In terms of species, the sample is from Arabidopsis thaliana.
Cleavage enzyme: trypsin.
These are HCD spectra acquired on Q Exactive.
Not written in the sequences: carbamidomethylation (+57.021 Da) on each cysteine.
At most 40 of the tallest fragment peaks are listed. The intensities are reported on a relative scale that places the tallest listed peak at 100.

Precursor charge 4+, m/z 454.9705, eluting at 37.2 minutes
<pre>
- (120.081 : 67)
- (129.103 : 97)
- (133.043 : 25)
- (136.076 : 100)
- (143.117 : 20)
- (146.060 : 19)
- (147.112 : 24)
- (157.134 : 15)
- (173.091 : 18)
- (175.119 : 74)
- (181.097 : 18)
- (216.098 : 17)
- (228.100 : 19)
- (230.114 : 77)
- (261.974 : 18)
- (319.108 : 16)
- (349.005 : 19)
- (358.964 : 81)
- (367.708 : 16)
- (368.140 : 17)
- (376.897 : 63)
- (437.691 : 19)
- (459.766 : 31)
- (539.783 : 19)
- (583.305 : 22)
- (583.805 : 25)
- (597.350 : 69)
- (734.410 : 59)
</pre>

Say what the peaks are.
| m/z | ion |
|---|---|
| 175.119 | y1+ |
| 597.350 | y5+ |
| 734.410 | y6+ |
| 367.708 | y6++ |
| 459.766 | y8++ |
| 539.783 | y9++ |
| 583.305 | y10++ |
| 230.114 | b2+ |
| 319.108 | internal SCA |
| 133.043 | imm(C(cam)) |
| 136.076 | imm(Y) |
| 583.805 | y10++ 13C |

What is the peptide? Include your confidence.
TQYCVSCAIHSHVVR
Posterior probability: 0.99

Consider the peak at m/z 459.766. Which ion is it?
Ion: y8++. m/z: 459.766. Corresponds to the last 8 residues (AIHSHVVR), charge 2+.

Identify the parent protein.
Small ribosomal subunit protein eS26y (RPS26A, P49206), residues 71 to 85; number of other genes with the same peptide: 6.

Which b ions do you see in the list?
b2.

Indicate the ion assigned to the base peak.
The peak at m/z 136.076 is the ion imm(Y), which here means the immonium ion of tyrosine.